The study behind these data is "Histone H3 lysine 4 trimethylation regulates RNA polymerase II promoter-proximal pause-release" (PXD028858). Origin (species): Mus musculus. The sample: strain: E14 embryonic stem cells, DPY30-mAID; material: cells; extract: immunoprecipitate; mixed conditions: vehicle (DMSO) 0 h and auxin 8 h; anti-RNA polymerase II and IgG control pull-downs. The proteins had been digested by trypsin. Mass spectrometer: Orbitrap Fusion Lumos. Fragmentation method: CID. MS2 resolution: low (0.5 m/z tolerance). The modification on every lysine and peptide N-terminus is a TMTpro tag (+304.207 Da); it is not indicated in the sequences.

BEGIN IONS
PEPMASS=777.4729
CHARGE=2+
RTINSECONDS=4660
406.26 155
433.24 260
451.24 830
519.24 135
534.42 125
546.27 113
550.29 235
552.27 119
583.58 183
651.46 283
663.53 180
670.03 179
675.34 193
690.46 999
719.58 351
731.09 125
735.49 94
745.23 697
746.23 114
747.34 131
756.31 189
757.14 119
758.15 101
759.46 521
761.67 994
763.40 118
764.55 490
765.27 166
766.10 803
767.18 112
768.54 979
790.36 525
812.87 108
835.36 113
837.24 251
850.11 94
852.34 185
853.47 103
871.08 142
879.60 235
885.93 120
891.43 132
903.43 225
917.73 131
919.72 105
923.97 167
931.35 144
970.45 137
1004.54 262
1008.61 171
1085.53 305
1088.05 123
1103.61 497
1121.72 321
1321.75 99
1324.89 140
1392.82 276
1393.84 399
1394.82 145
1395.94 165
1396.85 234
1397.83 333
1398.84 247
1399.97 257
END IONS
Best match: QIEDLTVK
P(correct): 99%
Mods: only the fixed ones
Chemical formula: C57[13C]14H122N12[15N]4O21
Calculated monoisotopic mass: 1552.9322 Da
Precursor mass error: -0.6 ppm
Backbone bonds with an ion: 7 of 7
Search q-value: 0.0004
Source protein: Hyaluronan mediated motility receptor (Hmmr, Q00547)
Protein positions: 285-292
Stretches of unproven order: none
Matched peaks: 451.24 = y1; 550.29 = y2; 651.46 = y3; 764.55 = y4; 879.60 = y5; 1008.61 = y6; 1121.72 = y7; 433.24 = b1; 546.27 = b2; 675.34 = b3; 790.36 = b4; 903.43 = b5; 1004.54 = b6; 1103.61 = b7; 1085.53 = b7-H2O; 768.54 = precursor-H2O++